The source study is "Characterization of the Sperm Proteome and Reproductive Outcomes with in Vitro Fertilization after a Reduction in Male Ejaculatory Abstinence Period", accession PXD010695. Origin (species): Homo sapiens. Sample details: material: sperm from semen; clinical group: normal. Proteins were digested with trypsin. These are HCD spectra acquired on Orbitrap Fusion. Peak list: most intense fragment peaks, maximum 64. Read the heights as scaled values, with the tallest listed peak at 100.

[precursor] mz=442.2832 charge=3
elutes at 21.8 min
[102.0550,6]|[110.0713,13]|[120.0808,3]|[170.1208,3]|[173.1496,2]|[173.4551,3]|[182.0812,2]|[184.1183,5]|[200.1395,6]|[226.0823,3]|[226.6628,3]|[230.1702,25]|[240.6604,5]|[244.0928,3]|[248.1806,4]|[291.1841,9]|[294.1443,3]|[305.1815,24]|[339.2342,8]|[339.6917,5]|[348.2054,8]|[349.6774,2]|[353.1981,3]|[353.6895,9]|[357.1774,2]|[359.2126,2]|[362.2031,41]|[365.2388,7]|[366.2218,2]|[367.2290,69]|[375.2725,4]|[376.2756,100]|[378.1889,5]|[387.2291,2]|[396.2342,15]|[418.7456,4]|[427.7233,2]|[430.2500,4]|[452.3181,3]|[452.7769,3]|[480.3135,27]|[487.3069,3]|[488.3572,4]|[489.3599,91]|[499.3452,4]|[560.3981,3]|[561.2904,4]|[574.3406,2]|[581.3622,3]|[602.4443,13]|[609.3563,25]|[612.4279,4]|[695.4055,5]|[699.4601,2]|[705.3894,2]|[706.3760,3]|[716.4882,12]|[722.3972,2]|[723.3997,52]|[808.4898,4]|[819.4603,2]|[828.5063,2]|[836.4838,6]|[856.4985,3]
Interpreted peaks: 376.2756 -> y1 +K(+229.16), 489.3599 -> y2 +L, 602.4443 -> y3 +I, 716.4882 -> y4 +N, 367.2290 -> b1 +(+229.16)-H, 184.1183 -> b1(2+), 480.3135 -> b2 +I, 240.6604 -> b2(2+), 609.3563 -> b3 +E, 305.1815 -> b3(2+), 723.3997 -> b4 +N, 362.2031 -> b4(2+), 836.4838 -> b5 +I, 418.7456 -> b5(2+), 699.4601 -> y4-NH3, 828.5063 -> y5-NH3, 705.3894 -> b4-H2O, 706.3760 -> b4-NH3, 353.1981 -> b4-H2O(2+), 353.6895 -> b4-NH3(2+), 819.4603 -> b5-NH3, 339.2342 -> a1, 452.3181 -> a2, 581.3622 -> a3, 695.4055 -> a4, 808.4898 -> a5, 226.0823 -> internal-EN-H2O, 244.0928 -> internal-EN, 357.1774 -> internal-IEN, 102.0550 -> immonium E, 110.0713 -> immonium H, 230.1702 -> cleaved tag
Hits:
* (+229.16)-HIENILK(+229.16) [favoured]
* (+229.16)-HLENLLK(+229.16) [outside chance]
Neutral mass: 1323.828 Da